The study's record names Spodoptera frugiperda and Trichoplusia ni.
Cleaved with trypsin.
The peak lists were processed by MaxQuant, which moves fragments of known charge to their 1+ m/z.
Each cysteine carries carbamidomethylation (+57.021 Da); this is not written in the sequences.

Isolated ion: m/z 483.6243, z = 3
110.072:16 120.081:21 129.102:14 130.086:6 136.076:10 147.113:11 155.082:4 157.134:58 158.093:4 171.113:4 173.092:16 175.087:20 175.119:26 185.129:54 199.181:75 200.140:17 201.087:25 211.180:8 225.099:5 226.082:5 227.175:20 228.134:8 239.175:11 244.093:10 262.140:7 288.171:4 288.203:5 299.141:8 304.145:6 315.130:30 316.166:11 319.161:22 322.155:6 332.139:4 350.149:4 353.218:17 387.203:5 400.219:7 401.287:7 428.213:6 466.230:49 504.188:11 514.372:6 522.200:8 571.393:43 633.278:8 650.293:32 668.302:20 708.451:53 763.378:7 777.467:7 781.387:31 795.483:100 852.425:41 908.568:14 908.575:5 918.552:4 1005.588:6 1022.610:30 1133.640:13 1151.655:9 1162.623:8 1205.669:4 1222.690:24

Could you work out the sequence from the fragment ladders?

The precursor's neutral mass is 1447.851 Da, given m/z 483.6243 and charge 3+.

y series, C-terminal residue first, counted from water plus a proton (19.018):
y1 175.119: +156.101 = R
y2 288.203: +113.084 = L/I
y3 401.287: +113.084 = L/I
y4 514.372: +113.085 = L/I
y5 571.393: +57.021 = G
y6 708.451: +137.058 = H
y7 795.483: +87.032 = S
y8 908.568: +113.085 = L/I
y9 1022.610: +114.042 = N
y10 1151.655: +129.045 = E
y11 1222.690: +71.035 = A
Gap between the last y ion and the whole peptide (MH+): 226.17 = a mass that would fit L/I + L/I

From these steps alone: <226.17>AENLSHGLLLR. Mass does not tell L from I, so L stands for either.

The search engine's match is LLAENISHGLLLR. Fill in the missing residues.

LL weighs 226.168, for the gap of 226.17.
Calculated mass 1447.851 Da; observed 1447.851 Da.

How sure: firm, 99%
Interpreted peaks:
- 795.483: y7
- 199.181: a2
- 157.134: int. LA-CO
- 185.129: int. LA
- 708.451: y6
- 571.393: y5
- 1022.610: y9
- 315.130: int. AEN
- 175.119: y1
- 201.087: int. AE
- 1222.690: y11
- 227.175: b2
- 200.140: int. NI-CO
- 173.092: int. AE-CO
- 110.072: H immonium
- 908.568: y8
- 1133.640: y10-H2O
- 244.093: int. EN
- 1151.655: y10
- 228.134: int. NI
- 777.467: y7-H2O
- 401.287: y3
- 428.213: int. LAEN
- 1005.588: y9-NH3
- 514.372: y4
- 226.082: int. EN-H2O
- 288.203: y2
- 225.099: int. SH
- 1205.669: y11-NH3
- 158.093: y1-NH3
- 171.113: int. GL